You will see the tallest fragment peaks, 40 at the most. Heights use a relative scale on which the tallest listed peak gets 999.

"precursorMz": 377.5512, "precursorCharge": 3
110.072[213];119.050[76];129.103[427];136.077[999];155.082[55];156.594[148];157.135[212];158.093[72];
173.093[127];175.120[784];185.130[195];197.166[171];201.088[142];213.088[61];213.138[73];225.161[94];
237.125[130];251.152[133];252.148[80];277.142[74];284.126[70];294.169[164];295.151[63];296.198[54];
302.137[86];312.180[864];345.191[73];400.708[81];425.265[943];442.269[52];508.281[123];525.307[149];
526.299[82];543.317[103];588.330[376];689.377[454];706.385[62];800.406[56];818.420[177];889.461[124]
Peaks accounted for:
y_1 175.12
y_2 312.18
y_2++ 156.59
y_3 425.27
y_3++ 213.14
y_4 588.33
y_5 689.38
y_5++ 345.19
y_6 818.42
y_7 889.46
b_4 442.27
b_5 543.32
b_6 706.39
y_1-NH3 158.09
y_2-H2O 294.17
y_2-NH3 295.15
y_6-H2O 800.41
y_6-H2O++ 400.71
b_2-NH3 225.16
b_3-NH3 296.20
b_5-H2O 525.31
internal-LA-CO 157.14
internal-AE-CO 173.09
internal-LA 185.13
internal-AE 201.09
internal-LH 251.15
internal-AET-H2O 284.13
internal-AET 302.14
imm H 110.07
imm Y 136.08
Best candidate: KLAETYLHR [99%]
Mods: none
Mass error: +6.5 ppm
Explained intensity: 85%
Source protein: Probable ATP-dependent RNA helicase DDX6 (DDX6, P26196)
Position in protein: 413-421
Organism: Homo sapiens
Order not fixed by the main ion series: K1-L2

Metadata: The sample under study is from Homo sapiens. Ions fragmented via HCD.